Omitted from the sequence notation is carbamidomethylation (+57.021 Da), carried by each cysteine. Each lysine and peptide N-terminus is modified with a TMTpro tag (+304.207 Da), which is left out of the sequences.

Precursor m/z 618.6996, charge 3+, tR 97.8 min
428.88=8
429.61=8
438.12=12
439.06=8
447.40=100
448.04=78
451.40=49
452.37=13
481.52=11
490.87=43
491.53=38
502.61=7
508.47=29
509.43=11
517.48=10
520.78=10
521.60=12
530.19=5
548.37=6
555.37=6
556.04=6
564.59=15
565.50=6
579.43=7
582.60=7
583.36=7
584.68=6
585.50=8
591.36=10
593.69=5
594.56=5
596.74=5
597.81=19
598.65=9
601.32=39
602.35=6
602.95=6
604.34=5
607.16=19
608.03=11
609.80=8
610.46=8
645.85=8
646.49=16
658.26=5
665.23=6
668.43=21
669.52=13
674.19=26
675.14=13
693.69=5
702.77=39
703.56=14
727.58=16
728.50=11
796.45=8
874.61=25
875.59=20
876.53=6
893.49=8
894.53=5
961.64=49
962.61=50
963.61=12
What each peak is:
m/z 451.40: y(1) +K
m/z 508.47: y(2) +G
m/z 668.43: y(3) +C
m/z 796.45: y(4) +Q
m/z 893.49: y(5) +P
m/z 447.40: y(5) 2+
m/z 490.87: y(6) 2+ +S
m/z 564.59: y(7) 2+ +F
m/z 517.48: b(2) +VI
m/z 727.58: b(4) +PL
m/z 874.61: b(5) +F
m/z 438.12: b(5) 2+
m/z 961.64: b(6) +S
m/z 481.52: b(6) 2+
m/z 674.19: b(9) 2+ +PQC
m/z 702.77: b(10) 2+ +G
m/z 428.88: b(5)-H2O 2+
m/z 452.37: y(1) 13C
m/z 509.43: y(2) 13C
m/z 894.53: y(5) 13C
Assignment: VIPLFSPQCGK (confidence 99%)
Modified residues: only the fixed ones | Chemical formula: C73[13C]14H142N16[15N]4O21S | Explained intensity: 47% | Bonds covered: 8 of 10 | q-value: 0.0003 | Order not fixed by the main ion series: V1-I2, P3-L4

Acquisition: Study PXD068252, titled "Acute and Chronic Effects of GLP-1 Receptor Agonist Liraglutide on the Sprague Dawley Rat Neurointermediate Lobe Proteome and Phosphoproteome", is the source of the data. The origin of the sample is Rattus norvegicus. Sample details: material: neurointermediate lobe of pituitary; strain: Sprague Dawley; fraction: 12. Proteins were subjected to digestion with trypsin. Instrument: Orbitrap Fusion Lumos, CID. Fragment masses are of low resolution, good to about 0.5 m/z.